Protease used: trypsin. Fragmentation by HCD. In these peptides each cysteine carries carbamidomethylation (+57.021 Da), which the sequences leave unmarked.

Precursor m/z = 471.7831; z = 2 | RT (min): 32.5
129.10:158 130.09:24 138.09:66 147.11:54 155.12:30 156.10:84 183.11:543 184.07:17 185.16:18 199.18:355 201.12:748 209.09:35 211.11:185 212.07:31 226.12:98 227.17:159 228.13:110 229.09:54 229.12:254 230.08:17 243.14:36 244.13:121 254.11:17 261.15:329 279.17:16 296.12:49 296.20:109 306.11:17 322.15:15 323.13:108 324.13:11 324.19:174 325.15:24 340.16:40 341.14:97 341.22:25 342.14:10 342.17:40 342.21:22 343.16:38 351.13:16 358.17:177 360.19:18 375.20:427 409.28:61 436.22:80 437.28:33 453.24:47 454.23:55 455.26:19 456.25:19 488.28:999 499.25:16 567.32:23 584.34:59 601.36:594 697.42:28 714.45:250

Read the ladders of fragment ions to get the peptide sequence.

Charge 2+ and m/z 471.7831 put the neutral mass of the precursor at 941.552 Da.

y series, C-terminal residue first, counted from water plus a proton (19.018):
y1 147.11: +128.09 = K
y2 261.15: +114.04 = N
y3 375.20: +114.05 = N
y4 488.28: +113.08 = L/I
y5 601.36: +113.08 = L/I
y6 714.45: +113.09 = L/I
MH+ - last y ion: 228.11 = a mass that would fit D + L/I, or E + V, or M + P

What the steps support is {228.11}LLLNNK; they leave the rest open. Any L could be I.

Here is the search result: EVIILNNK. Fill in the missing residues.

EV accounts for the 228.11 gap (calc. 228.111).
Calculated mass 941.555 Da; observed 941.552 Da.

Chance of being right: 0.99
Ion assignments: y1 at 147.11, y2 at 261.15, y3 at 375.20, y4 at 488.28, y5 at 601.36, y6 at 714.45, b2 at 229.12, y1-H2O at 129.10, y1-NH3 at 130.09, y2-H2O at 243.14, y2-NH3 at 244.13, y3-NH3 at 358.17, y5-NH3 at 584.34, y6-NH3 at 697.42, b2-H2O at 211.11, b3-H2O at 324.19, b4-H2O at 437.28, a2 at 201.12, II-CO internal at 199.18, II internal at 227.17, LN internal at 228.13, NN internal at 229.09, ILN internal at 341.22, ILNN internal at 455.26